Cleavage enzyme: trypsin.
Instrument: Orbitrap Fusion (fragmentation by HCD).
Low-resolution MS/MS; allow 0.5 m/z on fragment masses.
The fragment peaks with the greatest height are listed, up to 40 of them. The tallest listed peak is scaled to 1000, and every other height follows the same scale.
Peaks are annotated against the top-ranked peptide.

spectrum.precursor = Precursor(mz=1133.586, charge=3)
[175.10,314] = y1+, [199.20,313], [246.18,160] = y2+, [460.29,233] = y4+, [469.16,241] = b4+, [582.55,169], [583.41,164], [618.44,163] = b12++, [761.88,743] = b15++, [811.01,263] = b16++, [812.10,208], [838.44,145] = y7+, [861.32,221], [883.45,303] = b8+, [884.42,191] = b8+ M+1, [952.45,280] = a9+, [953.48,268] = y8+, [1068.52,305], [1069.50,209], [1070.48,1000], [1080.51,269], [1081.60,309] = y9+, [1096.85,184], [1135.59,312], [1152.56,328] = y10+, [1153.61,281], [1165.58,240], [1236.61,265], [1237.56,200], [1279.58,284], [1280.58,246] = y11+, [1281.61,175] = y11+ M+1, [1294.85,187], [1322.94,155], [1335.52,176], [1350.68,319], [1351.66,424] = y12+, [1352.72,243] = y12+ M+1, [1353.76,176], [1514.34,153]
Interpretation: RVVNPSDDPIAASQAVVLSQAQAQN(+0.98)SQYTLAR, 15% or RVVNPSDDPIAASQAVVLSQAQAQ(+0.98)NSQYTLAR, 5% or RVVN(+0.98)PSDDPIAASQAVVLSQAQAQNSQYTLAR, 5%
The site of the modification is ambiguous.